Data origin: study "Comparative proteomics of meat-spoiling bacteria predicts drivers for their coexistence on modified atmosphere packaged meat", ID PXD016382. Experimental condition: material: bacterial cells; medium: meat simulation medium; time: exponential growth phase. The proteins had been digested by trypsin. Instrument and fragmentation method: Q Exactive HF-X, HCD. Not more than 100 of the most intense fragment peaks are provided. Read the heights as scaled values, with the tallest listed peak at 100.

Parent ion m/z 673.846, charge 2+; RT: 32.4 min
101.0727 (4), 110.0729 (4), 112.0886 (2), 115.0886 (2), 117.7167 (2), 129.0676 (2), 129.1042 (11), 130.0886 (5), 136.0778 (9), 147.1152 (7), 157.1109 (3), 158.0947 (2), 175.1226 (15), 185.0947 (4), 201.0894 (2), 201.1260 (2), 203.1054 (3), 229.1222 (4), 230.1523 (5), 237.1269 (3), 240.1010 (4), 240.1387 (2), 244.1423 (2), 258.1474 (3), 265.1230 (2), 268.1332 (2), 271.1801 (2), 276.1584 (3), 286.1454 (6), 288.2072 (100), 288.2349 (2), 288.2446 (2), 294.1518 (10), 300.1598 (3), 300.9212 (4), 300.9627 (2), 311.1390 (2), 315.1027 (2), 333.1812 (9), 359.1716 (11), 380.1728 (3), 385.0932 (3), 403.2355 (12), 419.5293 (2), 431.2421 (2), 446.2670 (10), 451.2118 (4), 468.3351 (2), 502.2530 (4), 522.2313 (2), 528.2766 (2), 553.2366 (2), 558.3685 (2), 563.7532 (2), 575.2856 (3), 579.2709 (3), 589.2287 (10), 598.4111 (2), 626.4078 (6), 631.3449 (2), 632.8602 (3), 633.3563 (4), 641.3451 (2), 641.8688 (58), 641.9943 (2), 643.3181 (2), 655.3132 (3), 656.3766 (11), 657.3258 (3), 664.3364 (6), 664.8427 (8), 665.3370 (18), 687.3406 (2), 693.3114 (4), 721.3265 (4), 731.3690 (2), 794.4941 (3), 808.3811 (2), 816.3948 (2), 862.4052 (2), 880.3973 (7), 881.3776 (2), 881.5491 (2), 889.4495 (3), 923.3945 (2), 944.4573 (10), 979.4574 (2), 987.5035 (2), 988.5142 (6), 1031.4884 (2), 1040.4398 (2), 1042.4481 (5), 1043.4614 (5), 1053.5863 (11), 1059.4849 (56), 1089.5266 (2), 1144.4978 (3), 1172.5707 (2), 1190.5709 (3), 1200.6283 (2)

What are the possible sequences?
#1 RSDVNASVDDLR, probability 0.99

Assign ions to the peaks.
| m/z | ion |
|---|---|
| 112.09 | Imm-R-NH3 |
| 157.11 | y1-H2O |
| 158.09 | y1-NH3 |
| 175.12 | y1 |
| 240.14 | ASV-H2O internal |
| 244.14 | b2 |
| 258.15 | ASV internal |
| 271.18 | y2-NH3 |
| 288.21 | y2 |
| 359.17 | b3 |
| 403.24 | y3 |
| 643.32 | b6 |
| 664.84 | precursor-H2O 2+ |
| 665.34 | precursor-NH3 2+ |
| 687.34 | y6-NH3 |
| 889.45 | y8 |
| 944.46 | b9 |
| 988.51 | y9 |
| 1031.49 | a10 |
| 1042.45 | b10-NH3 |
| 1059.48 | b10 |
| 1172.57 | b11 |
| 1190.57 | y11 |

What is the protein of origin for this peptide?
Glycosyl hydrolase family 8 (CKN69_04595, A0A7Z8D0F1, Carnobacterium divergens), residues 150 to 161.

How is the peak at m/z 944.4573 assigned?
m/z 944.4573 is due to b9, that is, the first 9 residues (RSDVNASVD), charge 1+.

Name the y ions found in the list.
y1, y2, y3, y8, y9 and y11.